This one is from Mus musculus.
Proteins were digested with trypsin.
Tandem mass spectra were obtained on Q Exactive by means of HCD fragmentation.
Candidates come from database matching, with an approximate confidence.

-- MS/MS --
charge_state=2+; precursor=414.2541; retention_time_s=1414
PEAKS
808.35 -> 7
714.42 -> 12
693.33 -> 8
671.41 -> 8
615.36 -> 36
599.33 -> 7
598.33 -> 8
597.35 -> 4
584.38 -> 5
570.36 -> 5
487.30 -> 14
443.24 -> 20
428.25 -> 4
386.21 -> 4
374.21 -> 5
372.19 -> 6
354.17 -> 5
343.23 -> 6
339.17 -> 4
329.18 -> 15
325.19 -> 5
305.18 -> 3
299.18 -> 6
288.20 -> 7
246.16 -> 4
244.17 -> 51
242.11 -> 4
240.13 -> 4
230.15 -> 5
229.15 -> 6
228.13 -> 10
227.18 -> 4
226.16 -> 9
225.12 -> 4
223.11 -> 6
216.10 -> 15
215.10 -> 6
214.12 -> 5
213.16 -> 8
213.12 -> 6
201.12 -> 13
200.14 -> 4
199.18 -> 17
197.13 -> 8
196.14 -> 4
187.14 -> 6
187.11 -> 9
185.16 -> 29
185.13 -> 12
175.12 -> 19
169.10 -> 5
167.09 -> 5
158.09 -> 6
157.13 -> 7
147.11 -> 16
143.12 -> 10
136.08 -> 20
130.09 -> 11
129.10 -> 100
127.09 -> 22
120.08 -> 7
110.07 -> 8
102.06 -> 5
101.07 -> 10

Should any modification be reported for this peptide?
The answer is yes: carbamidomethylation on the N-terminus.

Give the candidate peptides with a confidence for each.
(cam)-VTNIVPK, probability 90%

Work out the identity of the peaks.
129.10 → a1
130.09 → y1-NH3
147.11 → y1
226.16 → y2-H2O
230.15 → a2
240.13 → b2-H2O
244.17 → y2
329.18 → internal-TNI
343.23 → y3
354.17 → b3-H2O
372.19 → b3
428.25 → internal-TNIV
570.36 → y5
671.41 → y6

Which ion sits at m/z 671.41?
m/z 671.41 corresponds to y6, i.e. the last 6 residues (TNIVPK), charge 1+.